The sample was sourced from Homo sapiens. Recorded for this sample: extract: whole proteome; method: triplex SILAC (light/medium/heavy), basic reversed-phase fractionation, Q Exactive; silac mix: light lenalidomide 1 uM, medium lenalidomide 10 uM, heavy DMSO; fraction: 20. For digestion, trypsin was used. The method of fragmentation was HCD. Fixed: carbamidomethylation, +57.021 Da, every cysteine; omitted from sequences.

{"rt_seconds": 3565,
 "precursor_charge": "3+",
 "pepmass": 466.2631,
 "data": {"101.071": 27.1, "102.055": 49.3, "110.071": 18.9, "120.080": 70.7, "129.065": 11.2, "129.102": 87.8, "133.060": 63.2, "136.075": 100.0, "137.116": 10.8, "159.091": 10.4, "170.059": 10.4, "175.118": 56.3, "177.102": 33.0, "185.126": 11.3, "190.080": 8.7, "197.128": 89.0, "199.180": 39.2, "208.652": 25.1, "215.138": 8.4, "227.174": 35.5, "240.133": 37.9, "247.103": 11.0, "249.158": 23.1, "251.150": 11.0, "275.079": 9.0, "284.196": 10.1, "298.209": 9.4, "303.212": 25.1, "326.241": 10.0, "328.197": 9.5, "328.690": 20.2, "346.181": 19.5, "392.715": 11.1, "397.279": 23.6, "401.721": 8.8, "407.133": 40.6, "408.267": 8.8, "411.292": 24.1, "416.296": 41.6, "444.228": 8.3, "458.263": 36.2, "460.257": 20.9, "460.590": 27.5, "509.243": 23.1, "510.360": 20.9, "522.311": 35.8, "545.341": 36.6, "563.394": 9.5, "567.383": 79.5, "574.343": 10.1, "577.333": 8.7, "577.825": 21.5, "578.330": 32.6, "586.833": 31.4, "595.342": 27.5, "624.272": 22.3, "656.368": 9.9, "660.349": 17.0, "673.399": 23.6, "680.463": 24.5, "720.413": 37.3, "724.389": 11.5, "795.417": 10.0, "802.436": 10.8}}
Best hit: [Gln->pyro-Glu]-QIEKLEQELKR
Conf.: very high, 99%
Alternatives: none in contention
PTMs: cyclisation to pyroglutamate on the N-terminus
Molecular formula: C61H105N17O20
From protein: Centromere protein F (CENPF, P49454)
Observed mass: 1395.767 Da
Peak annotations: Q immonium 101.071, E immonium 102.055, y1 175.118, a2 197.128, y3++ 208.652, y2 303.212, y5-H2O++ 328.197, y5-NH3++ 328.690, y6-H2O++ 392.715, y6++ 401.721, y3 416.296, y7++ 458.263, parent-H2O+++ 460.257, parent-NH3+++ 460.590, y8++ 522.311, y4 545.341, b5-H2O 577.333, y9-H2O++ 577.825, y9++ 586.833, b5 595.342, y5-NH3 656.368, y5 673.399, b6 724.389, y6 802.436